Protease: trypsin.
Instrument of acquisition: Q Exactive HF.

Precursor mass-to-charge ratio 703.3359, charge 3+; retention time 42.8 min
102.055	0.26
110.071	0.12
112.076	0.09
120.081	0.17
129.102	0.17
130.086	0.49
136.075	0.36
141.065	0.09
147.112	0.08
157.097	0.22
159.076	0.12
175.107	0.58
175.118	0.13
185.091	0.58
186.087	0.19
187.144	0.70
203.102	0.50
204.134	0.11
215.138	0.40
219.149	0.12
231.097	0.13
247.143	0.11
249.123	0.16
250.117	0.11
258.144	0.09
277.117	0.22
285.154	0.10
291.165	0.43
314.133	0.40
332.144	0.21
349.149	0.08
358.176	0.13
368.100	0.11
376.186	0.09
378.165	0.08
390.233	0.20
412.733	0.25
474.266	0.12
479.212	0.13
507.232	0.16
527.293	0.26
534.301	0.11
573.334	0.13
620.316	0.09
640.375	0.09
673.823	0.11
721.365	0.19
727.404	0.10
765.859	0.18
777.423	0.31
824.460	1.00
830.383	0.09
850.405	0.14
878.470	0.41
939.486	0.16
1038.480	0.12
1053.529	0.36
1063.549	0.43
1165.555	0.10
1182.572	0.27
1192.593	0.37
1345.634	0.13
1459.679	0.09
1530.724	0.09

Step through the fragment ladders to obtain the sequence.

The precursor, m/z 703.3359 with charge state 3+, has neutral mass 2106.986 Da.

y series, C-terminal residue first, counted from water plus a proton (19.018):
y1 147.112: +128.094 = K
y2 204.134: +57.022 = G
y3 291.165: +87.031 = S
y4 390.233: +99.068 = V
y5 527.293: +137.060 = H
y6 640.375: +113.082 = L/I
y7 727.404: +87.029 = S
y8 824.460: +97.056 = P
y9 939.486: +115.026 = D
y10 1053.529: +114.043 = N
y11 1182.572: +129.043 = E
y12 1345.634: +163.062 = Y
y13 1459.679: +114.045 = N
y14 1530.724: +71.045 = A
Final y -> MH+: 577.27 = a stretch that the mass alone does not identify

Here is the b series, read from the N-terminus and starting from a proton (1.007):
b2 203.102: +202.095 = a mass that would fit A + M, or T + T
b3 332.144: +129.042 = E
b4 479.212: +147.068 = F

From b 479.212, y 1530.724 and the neutral mass: 99.06 = V

Reading, N- to C-terminus: [202.095 Da]EFVANYENDPSLHVSGK (unresolved stretches are given as masses). Leu and Ile weigh the same, so both are written L.

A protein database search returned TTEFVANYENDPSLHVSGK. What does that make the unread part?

Gap 202.095 -> TT (202.095)
Its calculated mass is 2106.986 Da, and the precursor gives 2106.986.

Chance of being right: 0.99
Ion assignments:
m/z 147.112: y1
m/z 204.134: y2
m/z 291.165: y3
m/z 390.233: y4
m/z 527.293: y5
m/z 640.375: y6
m/z 727.404: y7
m/z 824.460: y8
m/z 412.733: y8 2+
m/z 939.486: y9
m/z 1053.529: y10
m/z 1182.572: y11
m/z 1345.634: y12
m/z 1459.679: y13
m/z 1530.724: y14
m/z 765.859: y14 2+
m/z 203.102: b2
m/z 332.144: b3
m/z 479.212: b4
m/z 129.102: y1-H2O
m/z 130.086: y1-NH3
m/z 1165.555: y11-NH3
m/z 185.091: b2-H2O
m/z 314.133: b3-H2O
m/z 175.107: a2
m/z 186.087: int. AN
m/z 219.149: int. FV-CO
m/z 231.097: int. TE
m/z 247.143: int. FV
m/z 249.123: int. EF-CO
m/z 277.117: int. EF
m/z 285.154: int. VAN
m/z 349.149: int. ANY
m/z 358.176: int. EFV-H2O
m/z 376.186: int. EFV
m/z 378.165: int. TEF
m/z 534.301: int. PSLHV
m/z 102.055: imm E
m/z 110.071: imm H
m/z 120.081: imm F
m/z 136.075: imm Y
Probably co-isolated: TLEGQTGFVEVAR (2+), giving y1 175.118, b2 215.138, y4 474.266, y5 573.334, y7 777.423, y8 878.470, y10 1063.549, y11 1192.593